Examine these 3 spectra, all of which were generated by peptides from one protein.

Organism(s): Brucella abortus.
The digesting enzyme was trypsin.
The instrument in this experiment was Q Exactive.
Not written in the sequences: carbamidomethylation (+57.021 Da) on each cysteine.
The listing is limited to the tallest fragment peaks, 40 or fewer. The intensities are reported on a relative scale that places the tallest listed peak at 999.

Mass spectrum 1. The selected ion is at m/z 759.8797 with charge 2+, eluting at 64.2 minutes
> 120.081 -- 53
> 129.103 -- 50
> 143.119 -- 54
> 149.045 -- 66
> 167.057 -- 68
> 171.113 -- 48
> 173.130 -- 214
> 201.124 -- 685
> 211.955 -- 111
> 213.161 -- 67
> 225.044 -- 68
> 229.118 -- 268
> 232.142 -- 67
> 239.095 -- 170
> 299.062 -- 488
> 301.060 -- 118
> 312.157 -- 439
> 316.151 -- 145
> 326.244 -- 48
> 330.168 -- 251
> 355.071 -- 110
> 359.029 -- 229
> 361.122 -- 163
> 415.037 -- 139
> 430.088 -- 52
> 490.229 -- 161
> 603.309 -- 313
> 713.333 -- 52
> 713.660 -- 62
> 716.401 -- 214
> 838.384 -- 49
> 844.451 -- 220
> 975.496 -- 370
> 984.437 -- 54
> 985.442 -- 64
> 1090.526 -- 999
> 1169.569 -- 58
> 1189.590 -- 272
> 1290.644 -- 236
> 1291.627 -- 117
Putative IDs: {"DITVDMQILEEGR": "99%"}
Ions assigned:
m/z 232.142: y2
m/z 490.229: y4
m/z 603.309: y5
m/z 716.401: y6
m/z 844.451: y7
m/z 975.496: y8
m/z 1090.526: y9
m/z 1189.590: y10
m/z 1290.644: y11
m/z 229.118: b2
m/z 330.168: b3
m/z 312.157: b3-H2O
m/z 201.124: a2
m/z 316.151: internal TVD

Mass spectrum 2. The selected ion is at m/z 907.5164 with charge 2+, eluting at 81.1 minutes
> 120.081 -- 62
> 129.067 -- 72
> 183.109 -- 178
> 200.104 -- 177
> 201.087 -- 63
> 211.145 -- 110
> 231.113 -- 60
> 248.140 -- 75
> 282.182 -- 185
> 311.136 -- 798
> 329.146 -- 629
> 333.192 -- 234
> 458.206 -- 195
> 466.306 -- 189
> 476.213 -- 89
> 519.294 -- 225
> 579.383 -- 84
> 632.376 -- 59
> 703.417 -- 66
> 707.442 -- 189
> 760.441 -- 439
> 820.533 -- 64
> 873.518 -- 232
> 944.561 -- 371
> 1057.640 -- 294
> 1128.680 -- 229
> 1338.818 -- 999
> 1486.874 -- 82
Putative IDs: {"EAQFPLALALGAISVWK": "99%"}
Ions assigned:
m/z 333.192: y2
m/z 519.294: y4
m/z 632.376: y5
m/z 703.417: y6
m/z 760.441: y7
m/z 873.518: y8
m/z 944.561: y9
m/z 1057.640: y10
m/z 1128.680: y11
m/z 1338.818: y13
m/z 201.087: b2
m/z 329.146: b3
m/z 476.213: b4
m/z 311.136: b3-H2O
m/z 458.206: b4-H2O
m/z 129.067: internal GA
m/z 200.104: internal AQ
m/z 211.145: internal PL
m/z 282.182: internal PLA
m/z 466.306: internal PLALA
m/z 579.383: internal PLALAL
m/z 120.081: imm F

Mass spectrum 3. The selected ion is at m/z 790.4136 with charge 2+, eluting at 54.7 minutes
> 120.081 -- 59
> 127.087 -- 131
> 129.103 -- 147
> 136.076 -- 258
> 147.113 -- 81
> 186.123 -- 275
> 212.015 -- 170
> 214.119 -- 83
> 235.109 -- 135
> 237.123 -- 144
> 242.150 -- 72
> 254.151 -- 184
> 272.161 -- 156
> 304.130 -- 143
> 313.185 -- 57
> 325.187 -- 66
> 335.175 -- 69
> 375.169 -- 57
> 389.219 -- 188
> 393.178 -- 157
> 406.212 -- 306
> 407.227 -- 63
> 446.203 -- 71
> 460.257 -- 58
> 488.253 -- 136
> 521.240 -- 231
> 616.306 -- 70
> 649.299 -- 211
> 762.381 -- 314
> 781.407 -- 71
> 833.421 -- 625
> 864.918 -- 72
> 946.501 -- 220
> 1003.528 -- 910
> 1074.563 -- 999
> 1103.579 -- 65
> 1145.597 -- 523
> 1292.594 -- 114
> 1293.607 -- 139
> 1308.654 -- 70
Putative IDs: {"LGTYAAGLALQDAGMK": "99%"}
Ions assigned:
m/z 147.113: y1
m/z 335.175: y3
m/z 406.212: y4
m/z 521.240: y5
m/z 649.299: y6
m/z 762.381: y7
m/z 833.421: y8
m/z 946.501: y9
m/z 1003.528: y10
m/z 1074.563: y11
m/z 1145.597: y12
m/z 1308.654: y13
m/z 272.161: b3
m/z 129.103: y1-H2O
m/z 254.151: b3-H2O
m/z 488.253: b5-H2O
m/z 616.306: b7-H2O
m/z 781.407: precursor-H2O++
m/z 235.109: internal YA
m/z 242.150: internal LQ
m/z 313.185: internal ALQ
m/z 393.178: internal GTYA
m/z 136.076: imm Y

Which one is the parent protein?
3-oxoacyl-[acyl-carrier-protein] synthase 1 (BruAb1_0866, Q57DQ2).

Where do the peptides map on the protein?
LGTYAAGLALQDAGMK (74-89), DITVDMQILEEGR (110-122), EAQFPLALALGAISVWK (337-353).

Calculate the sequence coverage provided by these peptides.
Coverage by residue: 46 of 393 (12%).